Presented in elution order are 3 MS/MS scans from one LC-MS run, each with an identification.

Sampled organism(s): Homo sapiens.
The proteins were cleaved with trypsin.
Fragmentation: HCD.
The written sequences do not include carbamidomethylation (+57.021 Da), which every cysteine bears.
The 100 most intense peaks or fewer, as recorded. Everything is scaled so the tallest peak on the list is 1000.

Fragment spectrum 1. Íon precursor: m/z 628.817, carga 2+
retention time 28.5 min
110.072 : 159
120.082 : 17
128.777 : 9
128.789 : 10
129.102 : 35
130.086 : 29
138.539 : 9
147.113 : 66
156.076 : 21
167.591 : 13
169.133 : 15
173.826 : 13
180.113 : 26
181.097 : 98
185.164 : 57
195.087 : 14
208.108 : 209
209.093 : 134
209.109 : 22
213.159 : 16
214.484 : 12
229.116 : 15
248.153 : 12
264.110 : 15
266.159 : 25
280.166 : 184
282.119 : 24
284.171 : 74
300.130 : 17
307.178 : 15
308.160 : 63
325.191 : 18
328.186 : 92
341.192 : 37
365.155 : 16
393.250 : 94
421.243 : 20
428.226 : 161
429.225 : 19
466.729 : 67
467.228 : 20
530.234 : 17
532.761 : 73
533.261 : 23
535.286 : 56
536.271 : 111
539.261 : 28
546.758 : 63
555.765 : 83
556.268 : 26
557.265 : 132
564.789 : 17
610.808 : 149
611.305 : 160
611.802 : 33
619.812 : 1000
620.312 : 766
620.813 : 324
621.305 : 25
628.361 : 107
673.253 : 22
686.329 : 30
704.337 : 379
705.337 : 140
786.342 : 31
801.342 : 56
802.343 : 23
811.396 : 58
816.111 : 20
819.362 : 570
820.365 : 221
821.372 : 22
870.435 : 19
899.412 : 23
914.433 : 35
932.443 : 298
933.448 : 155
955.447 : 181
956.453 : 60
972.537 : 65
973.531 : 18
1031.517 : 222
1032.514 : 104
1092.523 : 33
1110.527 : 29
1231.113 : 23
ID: QPVLDFESGHK
Confidence: near certain, 99%
Elemental formula: C56H85N15O18
Fragment ions: 619.812 = precursor-H2O^2, 620.312 = precursor-H2O^2 isotope, 819.362 = y_7, 704.337 = y_6, 620.813 = precursor-H2O^2 2nd isotope, 932.443 = y_8, 1031.517 = y_9, 820.365 = y_7 isotope, 208.108 = b_2-H2O, 955.447 = b_9-H2O, 428.226 = y_4, 110.072 = imm H, 933.448 = y_8 isotope, 705.337 = y_6 isotope, 209.093 = b_2-NH3, 557.265 = y_5, 536.271 = b_5-NH3, 1032.514 = y_9 isotope, 328.186 = int(VLD), 555.765 = b_10^2, 284.171 = y_2, 466.729 = y_8^2, 147.113 = y_1, 546.758 = b_10-H2O^2, 308.160 = b_3-NH3, 956.453 = b_9-H2O isotope, 811.396 = b_7-H2O, 185.164 = int(VL-CO), 801.342 = y_7-H2O, 535.286 = b_5-H2O, 341.192 = y_3, 914.433 = y_8-H2O, 129.102 = y_1-H2O, 1092.523 = b_10-H2O, 686.329 = y_6-H2O, 1110.527 = b_10, 130.086 = y_1-NH3, 539.261 = y_5-H2O, 556.268 = b_10^2 isotope, 266.159 = y_2-H2O, 282.119 = int(SGH), 802.343 = y_7-H2O isotope, 899.412 = b_8-NH3, 821.372 = y_7 2nd isotope, 209.109 = b_2-H2O isotope, 467.228 = y_8^2 isotope, 421.243 = b_4-NH3, 325.191 = b_3, 564.789 = y_10^2, 120.082 = imm F, 213.159 = int(VL), 264.110 = int(SGH-H2O), 307.178 = b_3-H2O, 229.116 = int(LD), 195.087 = int(GH)

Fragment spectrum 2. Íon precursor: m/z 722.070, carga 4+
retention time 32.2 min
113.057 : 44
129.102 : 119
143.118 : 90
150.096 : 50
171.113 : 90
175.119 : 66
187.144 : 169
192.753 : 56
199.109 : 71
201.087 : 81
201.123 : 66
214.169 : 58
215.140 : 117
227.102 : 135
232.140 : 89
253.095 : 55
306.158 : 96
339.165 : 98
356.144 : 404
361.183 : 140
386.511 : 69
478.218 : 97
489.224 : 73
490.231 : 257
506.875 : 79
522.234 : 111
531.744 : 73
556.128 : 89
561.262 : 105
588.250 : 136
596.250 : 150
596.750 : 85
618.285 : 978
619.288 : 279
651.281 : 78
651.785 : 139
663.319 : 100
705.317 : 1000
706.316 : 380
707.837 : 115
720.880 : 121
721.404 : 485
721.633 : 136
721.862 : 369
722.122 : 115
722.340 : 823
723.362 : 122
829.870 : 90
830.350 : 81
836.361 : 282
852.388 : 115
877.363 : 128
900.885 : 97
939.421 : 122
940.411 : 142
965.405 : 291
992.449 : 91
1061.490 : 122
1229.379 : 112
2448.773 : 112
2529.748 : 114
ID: GSSTDGRTDLANGSLSSSPEEMSGAEEGR with an M+1 precursor
Confidence: very likely, 85%
Could also be: something unlisted [long shot, 15%]
Elemental formula: C111H182N36O52S
Fragment ions: 705.317 = y_7, 618.285 = y_6, 356.144 = int(PEE), 706.316 = y_7 isotope, 965.405 = y_9, 836.361 = y_8, 619.288 = y_6 isotope, 490.231 = y_4, 596.250 = y_11^2, 361.183 = y_3, 651.785 = b_14-NH3^2, 227.102 = int(PE), 877.363 = b_9, 1061.490 = b_11, 707.837 = b_15-H2O^2, 561.262 = y_5, 232.140 = y_2, 596.750 = y_11^2 isotope, 201.087 = int(AE), 651.281 = b_14-H2O^2, 199.109 = int(PE-CO), 201.123 = int(SL), 175.119 = y_1

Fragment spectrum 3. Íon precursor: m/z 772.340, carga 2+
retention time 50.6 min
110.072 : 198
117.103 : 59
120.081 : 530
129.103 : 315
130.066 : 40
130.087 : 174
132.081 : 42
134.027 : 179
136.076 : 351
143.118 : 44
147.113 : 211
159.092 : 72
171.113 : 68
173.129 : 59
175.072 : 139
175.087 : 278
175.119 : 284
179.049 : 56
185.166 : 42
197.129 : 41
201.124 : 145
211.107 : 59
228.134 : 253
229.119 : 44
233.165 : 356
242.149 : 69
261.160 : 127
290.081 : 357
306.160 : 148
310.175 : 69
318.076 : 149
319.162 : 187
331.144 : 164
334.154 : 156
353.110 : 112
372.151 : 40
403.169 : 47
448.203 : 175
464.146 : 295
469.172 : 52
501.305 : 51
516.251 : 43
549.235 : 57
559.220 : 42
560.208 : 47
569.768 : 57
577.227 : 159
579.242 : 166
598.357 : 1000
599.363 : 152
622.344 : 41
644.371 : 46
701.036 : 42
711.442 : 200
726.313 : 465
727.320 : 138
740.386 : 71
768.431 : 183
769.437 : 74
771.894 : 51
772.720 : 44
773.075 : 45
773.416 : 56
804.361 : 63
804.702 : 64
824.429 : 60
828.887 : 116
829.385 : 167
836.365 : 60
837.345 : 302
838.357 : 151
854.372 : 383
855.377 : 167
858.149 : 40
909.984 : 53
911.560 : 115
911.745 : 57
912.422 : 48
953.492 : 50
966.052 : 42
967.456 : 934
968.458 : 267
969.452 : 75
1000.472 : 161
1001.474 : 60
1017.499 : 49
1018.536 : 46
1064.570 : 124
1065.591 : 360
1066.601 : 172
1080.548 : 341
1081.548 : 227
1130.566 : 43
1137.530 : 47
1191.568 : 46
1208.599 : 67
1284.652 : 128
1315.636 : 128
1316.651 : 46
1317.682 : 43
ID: SSCQ[Deamidated]IIQFMEGDK
Confidence: near certain, 99%
Elemental formula: C64H102N16O24S2
Fragment ions: 967.456 = y_8, 120.081 = imm F, 726.313 = y_6, 854.372 = y_7, 1080.548 = y_9, 129.103 = y_1-H2O, 837.345 = y_7-NH3, 464.146 = b_4, 968.458 = y_8 isotope, 1081.548 = y_9 isotope, 147.113 = y_1, 319.162 = y_3, 448.203 = y_4, 130.087 = y_1-NH3, 855.377 = y_7 isotope, 579.242 = y_5, 577.227 = b_5, 175.072 = b_2, 727.320 = y_6 isotope, 969.452 = y_8 2nd isotope, 836.365 = y_7-H2O, 549.235 = a_5, 560.208 = b_5-NH3, 1191.568 = y_10-H2O, 516.251 = int(CQ[Deamidated]II), 559.220 = b_5-H2O